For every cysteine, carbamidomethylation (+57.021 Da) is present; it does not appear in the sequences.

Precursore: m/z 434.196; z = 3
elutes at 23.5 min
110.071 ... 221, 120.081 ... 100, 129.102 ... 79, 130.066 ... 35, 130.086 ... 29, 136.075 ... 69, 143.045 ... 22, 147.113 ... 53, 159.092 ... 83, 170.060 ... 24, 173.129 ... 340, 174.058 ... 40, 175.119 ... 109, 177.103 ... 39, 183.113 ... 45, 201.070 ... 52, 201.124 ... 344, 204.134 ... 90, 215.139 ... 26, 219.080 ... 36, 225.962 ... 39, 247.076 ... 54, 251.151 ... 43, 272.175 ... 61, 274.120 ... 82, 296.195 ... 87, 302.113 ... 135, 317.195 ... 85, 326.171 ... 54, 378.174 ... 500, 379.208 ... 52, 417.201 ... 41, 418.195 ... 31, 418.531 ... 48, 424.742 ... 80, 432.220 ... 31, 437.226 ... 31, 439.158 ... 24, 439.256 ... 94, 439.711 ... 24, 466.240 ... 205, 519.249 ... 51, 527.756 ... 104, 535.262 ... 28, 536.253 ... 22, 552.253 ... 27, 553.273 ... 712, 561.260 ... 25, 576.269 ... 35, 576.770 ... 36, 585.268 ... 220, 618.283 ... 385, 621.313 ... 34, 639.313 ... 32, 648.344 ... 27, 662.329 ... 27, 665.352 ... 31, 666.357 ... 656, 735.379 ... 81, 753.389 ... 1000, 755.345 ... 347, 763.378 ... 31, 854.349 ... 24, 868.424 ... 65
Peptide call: MDWLHGEDAAR 99%
Modified residues: none | Elemental formula: C55H81N17O18S | Share of listed intensity explained: 32% | Observed mass: 1299.566 Da | Residues whose order the peaks leave open: none
Assigned peaks: 378.174 -> y7 2+ | 618.283 -> y6 | 755.345 -> y7 | 110.071 -> imm. H | 585.268 -> y10 2+ | 175.119 -> y1 | 527.756 -> y9 2+ | 317.195 -> y3 | 159.092 -> imm. W | 868.424 -> y8 | 247.076 -> b2 | 519.249 -> y9-NH3 2+ | 576.770 -> y10-H2O 2+ 13C | 219.080 -> a2 | 576.269 -> y10-H2O 2+ | 437.226 -> int(WLH) | 432.220 -> y4 | 552.253 -> int(DWLH) | 561.260 -> y5 | 439.158 -> int(HGED)

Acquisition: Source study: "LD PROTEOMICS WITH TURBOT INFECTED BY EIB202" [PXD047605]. The material is from Scophthalmus maximus. The enzyme used for digestion was trypsin. Instrument and fragmentation method: Q Exactive HF, HCD.